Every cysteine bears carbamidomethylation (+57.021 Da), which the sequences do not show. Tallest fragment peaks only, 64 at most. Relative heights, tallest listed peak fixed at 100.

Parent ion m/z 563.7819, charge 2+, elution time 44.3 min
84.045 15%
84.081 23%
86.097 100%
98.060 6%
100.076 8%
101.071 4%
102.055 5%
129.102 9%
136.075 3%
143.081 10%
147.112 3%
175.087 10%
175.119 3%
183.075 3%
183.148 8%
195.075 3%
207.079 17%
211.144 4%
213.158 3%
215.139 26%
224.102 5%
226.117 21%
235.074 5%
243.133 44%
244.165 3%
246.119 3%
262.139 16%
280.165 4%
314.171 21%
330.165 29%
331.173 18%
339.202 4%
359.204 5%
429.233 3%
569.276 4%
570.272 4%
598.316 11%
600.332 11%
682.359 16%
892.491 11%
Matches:
#1 M[+15.9949]SPILGYW[+15.9949]K, toss-up, 50%
Observed mass: 1125.549 Da
Explained peaks: 84.081 is imm K-NH3, 86.097 is imm L/I, 129.102 is y1-H2O, 136.075 is imm Y, 147.112 is y1, 207.079 is a2, 235.074 is b2, 569.276 is y4, 682.359 is y5, 892.491 is y7

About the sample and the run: Sample: Homo sapiens. Sample conditions: strain: A549; material: cells; extract: PGAM1 immunoprecipitate, in-gel digest. Protease for the digest: trypsin. For these measurements the instrument was Q Exactive HF and fragmentation was done by HCD.